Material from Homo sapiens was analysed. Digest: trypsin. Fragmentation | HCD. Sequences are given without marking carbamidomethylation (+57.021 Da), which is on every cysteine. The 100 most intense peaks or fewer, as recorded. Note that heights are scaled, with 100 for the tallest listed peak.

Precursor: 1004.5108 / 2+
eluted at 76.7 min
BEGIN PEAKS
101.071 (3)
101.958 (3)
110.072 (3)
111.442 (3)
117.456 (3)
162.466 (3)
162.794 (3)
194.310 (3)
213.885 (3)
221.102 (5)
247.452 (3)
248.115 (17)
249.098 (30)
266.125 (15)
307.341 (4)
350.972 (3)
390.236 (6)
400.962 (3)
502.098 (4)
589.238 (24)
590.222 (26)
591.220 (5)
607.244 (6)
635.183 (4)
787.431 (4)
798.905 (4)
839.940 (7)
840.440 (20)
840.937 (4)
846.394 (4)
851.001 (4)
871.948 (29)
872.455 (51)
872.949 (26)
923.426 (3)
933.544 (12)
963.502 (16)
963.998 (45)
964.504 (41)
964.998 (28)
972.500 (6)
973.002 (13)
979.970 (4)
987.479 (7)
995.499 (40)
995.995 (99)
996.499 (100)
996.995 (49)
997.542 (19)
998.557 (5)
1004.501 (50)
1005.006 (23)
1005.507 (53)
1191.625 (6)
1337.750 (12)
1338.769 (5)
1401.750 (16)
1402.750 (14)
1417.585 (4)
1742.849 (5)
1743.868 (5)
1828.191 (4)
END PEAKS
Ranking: {"QHPEDPIGHPIM[Oxidation]HLSGVK": 0.90}
Monoisotopic mass: 2006.9996 Da | Protein: Aldehyde oxidase (AOX1, Q06278) | Organism: Homo sapiens | Stretches of unproven order: Q1-H2, P3-D5, P6-I7, G8-H9, P10-L14, S15-K18
Labelled peaks:
  101.071 a1
  110.072 immonium H
  248.115 b2-H2O
  249.098 b2-NH3
  266.125 b2
  390.236 y4
  589.238 b5-H2O
  590.222 b5-NH3
  591.220 b5-NH3 M+1
  607.244 b5
  839.940 y16-CH4SO^2
  871.948 y16^2
  872.455 y16^2 M+1
  872.949 y16^2 M+2
  933.544 y9-CH4SO
  972.500 prec-CH4SO^2
  973.002 prec-CH4SO^2 M+1
  995.499 prec-H2O^2
  995.995 prec-NH3^2
  996.499 prec-NH3^2 M+1
  996.995 prec-NH3^2 M+2
  997.542 y9
  1004.501 prec^2
  1005.006 prec^2 M+1
  1005.507 prec^2 M+2
  1191.625 y11
  1401.750 y13
  1402.750 y13 M+1
  1742.849 y16